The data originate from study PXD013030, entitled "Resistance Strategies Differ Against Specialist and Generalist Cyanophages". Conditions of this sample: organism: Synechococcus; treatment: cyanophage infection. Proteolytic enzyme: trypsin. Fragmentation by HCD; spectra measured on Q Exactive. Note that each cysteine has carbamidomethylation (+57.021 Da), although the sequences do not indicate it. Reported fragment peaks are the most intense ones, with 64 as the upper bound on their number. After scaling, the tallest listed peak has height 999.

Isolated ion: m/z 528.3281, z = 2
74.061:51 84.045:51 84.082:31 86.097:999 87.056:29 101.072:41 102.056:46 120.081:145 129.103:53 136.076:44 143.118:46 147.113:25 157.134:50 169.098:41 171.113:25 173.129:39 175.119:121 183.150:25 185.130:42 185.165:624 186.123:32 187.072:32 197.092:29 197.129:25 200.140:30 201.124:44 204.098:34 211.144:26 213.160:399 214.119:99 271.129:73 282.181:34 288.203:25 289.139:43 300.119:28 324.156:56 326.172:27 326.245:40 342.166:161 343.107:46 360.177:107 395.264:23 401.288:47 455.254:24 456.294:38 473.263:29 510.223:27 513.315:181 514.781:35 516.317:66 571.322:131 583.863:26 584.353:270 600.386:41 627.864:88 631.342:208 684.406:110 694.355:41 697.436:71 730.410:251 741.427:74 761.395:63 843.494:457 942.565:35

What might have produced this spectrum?
LVIVDDLIR (prob. 99%)

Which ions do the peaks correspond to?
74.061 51 ?
84.045 51 ?
84.082 31 ?
86.097 999 L/I immonium
87.056 29 ?
101.072 41 ?
102.056 46 ?
120.081 145 ?
129.103 53 ?
136.076 44 ?
143.118 46 ?
147.113 25 ?
157.134 50 ?
169.098 41 ?
171.113 25 ?
173.129 39 ?
175.119 121 y1
183.150 25 ?
185.130 42 ?
185.165 624 a2
186.123 32 ?
187.072 32 ?
197.092 29 ?
197.129 25 ?
200.140 30 ?
201.124 44 ?
204.098 34 ?
211.144 26 ?
213.160 399 b2
214.119 99 ?
271.129 73 ?
282.181 34 ?
288.203 25 y2
289.139 43 ?
300.119 28 ?
324.156 56 ?
326.172 27 ?
326.245 40 b3
342.166 161 ?
343.107 46 ?
360.177 107 ?
395.264 23 ?
401.288 47 y3
455.254 24 ?
456.294 38 ?
473.263 29 ?
510.223 27 ?
513.315 181 ?
514.781 35 ?
516.317 66 y4
571.322 131 ?
583.863 26 ?
584.353 270 ?
600.386 41 ?
627.864 88 ?
631.342 208 y5
684.406 110 ?
694.355 41 ?
697.436 71 ?
730.410 251 y6
741.427 74 ?
761.395 63 ?
843.494 457 y7
942.565 35 y8

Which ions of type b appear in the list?
b2 and b3.

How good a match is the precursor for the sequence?
Theory gives m/z 528.3266; the error is then +2.8 ppm.

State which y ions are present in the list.
y1, y2, y3, y4, y5, y6, y7 and y8.